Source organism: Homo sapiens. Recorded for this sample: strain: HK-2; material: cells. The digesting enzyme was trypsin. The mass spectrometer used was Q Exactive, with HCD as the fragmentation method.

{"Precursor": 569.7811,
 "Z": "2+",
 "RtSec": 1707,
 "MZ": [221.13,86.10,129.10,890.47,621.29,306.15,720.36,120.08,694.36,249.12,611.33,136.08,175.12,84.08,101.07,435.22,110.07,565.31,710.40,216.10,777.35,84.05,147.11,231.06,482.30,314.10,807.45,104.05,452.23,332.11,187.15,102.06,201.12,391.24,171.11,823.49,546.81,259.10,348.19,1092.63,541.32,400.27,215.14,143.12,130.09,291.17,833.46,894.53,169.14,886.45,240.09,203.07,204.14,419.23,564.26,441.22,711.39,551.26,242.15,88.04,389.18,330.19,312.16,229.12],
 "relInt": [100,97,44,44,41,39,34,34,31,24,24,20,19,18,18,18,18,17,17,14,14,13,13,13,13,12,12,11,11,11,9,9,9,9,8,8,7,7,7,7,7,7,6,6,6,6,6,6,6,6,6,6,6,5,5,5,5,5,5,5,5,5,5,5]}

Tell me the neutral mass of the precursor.
1137.548 Da = 2 × (m/z − 1.00728).

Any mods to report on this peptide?
No modification to report.

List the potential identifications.
DDTLELYNR
Est. probability: 0.99
Close rivals: -

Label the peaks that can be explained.
- 84.05: imm E-H2O
- 86.10: imm L/I
- 88.04: a1
- 102.06: imm E
- 136.08: imm Y
- 175.12: y1
- 203.07: a2
- 231.06: b2
- 314.10: b3-H2O
- 332.11: b3
- 452.23: y3
- 565.31: y4
- 694.36: y5
- 807.45: y6

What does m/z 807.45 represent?
m/z 807.45 is identified as y6, representing the last 6 residues (LELYNR), charge 1+.

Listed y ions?
y1, y3, y4, y5 and y6.

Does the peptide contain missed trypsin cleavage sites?
It has none.

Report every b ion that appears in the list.
b2 and b3.